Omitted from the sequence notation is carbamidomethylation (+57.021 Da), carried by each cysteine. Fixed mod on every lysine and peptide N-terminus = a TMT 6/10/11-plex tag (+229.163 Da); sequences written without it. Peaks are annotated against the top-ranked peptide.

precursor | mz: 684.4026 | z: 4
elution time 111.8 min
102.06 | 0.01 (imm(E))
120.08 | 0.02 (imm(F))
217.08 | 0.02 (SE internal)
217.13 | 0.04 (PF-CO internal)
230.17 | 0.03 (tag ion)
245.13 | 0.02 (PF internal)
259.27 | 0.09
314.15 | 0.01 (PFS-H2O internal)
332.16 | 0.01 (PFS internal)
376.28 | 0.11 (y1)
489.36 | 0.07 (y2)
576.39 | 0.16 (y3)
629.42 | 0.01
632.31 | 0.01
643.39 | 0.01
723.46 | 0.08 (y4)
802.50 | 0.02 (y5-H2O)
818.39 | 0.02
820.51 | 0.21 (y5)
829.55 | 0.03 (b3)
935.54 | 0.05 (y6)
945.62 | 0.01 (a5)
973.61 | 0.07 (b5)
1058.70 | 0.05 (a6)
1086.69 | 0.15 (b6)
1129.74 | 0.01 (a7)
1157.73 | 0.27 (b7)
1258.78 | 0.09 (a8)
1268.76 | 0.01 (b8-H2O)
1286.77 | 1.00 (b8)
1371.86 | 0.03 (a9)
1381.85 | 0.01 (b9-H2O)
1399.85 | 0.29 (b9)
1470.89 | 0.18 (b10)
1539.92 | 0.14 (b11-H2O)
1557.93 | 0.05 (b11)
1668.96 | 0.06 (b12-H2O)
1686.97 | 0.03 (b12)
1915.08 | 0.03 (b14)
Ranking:
- KLEGSLAEIASEIDPFSIK (prob. 99%)
Mods: only the fixed ones
Calculated mass: 2733.5773 Da
Precursor error: +1.5 ppm
Intensity explained: 96%
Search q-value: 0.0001
Protein: RNA 2',3'-cyclic phosphodiesterase (ytlP, O34570)
Observed mass: 2733.581 Da

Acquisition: This one is from Bacillus subtilis PY79. Recorded for this sample: strain: PY79; material: mature spores; extract: high pH reversed-phase peptide fraction; fraction: 5. Digested with trypsin. Data were collected on Orbitrap Fusion.